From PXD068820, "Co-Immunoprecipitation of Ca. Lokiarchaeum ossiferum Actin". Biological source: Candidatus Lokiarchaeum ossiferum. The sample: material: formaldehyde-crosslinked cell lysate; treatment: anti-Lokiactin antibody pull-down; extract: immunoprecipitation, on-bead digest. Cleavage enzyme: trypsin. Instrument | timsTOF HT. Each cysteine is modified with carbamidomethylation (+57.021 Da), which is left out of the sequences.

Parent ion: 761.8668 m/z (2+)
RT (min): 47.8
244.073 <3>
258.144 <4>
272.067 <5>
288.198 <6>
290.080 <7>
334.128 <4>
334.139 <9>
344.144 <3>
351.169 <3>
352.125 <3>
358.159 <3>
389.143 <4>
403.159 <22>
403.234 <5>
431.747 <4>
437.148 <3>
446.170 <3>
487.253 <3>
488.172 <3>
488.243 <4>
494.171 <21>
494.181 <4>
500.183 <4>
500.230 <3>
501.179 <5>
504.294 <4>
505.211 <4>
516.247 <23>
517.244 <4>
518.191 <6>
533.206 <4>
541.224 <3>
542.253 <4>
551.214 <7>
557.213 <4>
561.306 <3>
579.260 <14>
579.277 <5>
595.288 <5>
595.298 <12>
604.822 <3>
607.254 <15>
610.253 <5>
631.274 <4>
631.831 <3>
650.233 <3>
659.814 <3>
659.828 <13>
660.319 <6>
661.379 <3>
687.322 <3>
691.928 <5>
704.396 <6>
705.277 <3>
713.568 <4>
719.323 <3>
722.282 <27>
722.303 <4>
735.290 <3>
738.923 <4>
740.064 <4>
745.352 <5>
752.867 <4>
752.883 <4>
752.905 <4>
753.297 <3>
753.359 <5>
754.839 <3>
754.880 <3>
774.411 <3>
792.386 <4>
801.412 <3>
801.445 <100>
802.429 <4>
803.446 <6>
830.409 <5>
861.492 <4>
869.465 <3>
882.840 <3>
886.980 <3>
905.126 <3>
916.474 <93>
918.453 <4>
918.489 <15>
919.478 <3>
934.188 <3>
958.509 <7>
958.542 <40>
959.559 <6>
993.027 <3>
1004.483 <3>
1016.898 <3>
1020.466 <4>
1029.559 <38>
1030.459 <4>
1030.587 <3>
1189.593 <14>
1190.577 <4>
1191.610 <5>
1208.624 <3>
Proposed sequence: GFECIDPSLTDIR
Match confidence: high
Mods: only the fixed ones
Molecular formula: C65H103N17O23S
Theoretical neutral mass: 1521.7133 Da
Precursor error: +3.7 ppm
Organism: Candidatus Lokiarchaeum
Precursor neutral mass: 1521.719 Da
Interpreted peaks: 403.234 (y3 +DIR) | 704.396 (y6 +SLT) | 801.445 (y7 +P) | 916.474 (y8 +D) | 1029.559 (y9 +I) | 1189.593 (y10 +C) | 595.298 (y10^2+) | 659.814 (y11^2+ +E) | 334.139 (b3 +GFE) | 494.171 (b4 +C) | 607.254 (b5 +I) | 722.282 (b6 +D) | 487.253 (y4-17) | 579.260 (a5) | 752.867 (prec-18^2+) | 753.359 (prec-17^2+) | 290.080 (int. EC) | 437.148 (int. FEC) | 518.191 (int. ECID)